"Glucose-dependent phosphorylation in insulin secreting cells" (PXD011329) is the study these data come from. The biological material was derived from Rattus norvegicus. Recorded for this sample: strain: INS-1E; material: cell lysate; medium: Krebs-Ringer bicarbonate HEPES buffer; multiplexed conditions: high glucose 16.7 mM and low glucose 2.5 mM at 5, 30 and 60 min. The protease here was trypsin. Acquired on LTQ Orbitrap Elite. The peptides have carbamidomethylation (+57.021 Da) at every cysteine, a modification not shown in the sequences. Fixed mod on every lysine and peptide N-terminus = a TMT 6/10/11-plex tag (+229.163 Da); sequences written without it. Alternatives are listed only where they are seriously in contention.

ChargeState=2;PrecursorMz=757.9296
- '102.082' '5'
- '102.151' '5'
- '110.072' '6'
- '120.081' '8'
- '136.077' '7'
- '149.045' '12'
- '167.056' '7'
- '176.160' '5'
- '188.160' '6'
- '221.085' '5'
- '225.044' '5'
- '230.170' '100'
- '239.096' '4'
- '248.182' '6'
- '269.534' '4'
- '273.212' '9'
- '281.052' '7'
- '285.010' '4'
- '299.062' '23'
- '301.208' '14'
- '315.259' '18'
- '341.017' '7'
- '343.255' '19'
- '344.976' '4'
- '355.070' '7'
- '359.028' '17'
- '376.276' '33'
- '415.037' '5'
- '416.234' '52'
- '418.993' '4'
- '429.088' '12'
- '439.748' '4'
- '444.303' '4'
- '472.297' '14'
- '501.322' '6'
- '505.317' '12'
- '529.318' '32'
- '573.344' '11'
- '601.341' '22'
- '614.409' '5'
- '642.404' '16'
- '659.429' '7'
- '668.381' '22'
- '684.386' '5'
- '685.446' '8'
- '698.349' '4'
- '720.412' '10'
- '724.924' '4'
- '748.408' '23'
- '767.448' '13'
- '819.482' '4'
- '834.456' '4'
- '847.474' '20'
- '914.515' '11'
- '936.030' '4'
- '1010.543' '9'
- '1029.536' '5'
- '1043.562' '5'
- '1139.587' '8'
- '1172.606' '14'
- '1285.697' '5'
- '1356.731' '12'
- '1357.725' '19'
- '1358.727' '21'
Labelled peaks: 120.081 -> imm F; 136.077 -> imm Y; 230.170 -> intact tag; 315.259 -> a1; 343.255 -> b1; 376.276 -> y1; 444.303 -> a2; 472.297 -> b2; 505.317 -> y2; 573.344 -> a3; 601.341 -> b3; 668.381 -> y3; 720.412 -> a4; 748.408 -> b4; 767.448 -> y4; 819.482 -> a5; 847.474 -> b5; 914.515 -> y5; 1010.543 -> b6; 1043.562 -> y6; 1139.587 -> b7; 1172.606 -> y7
Matches: {"IEEFVYEK": "99%"}
PTMs: only the fixed ones
Error: +0.8 ppm
Explained intensity: 49%
Observed mass: 1513.845 Da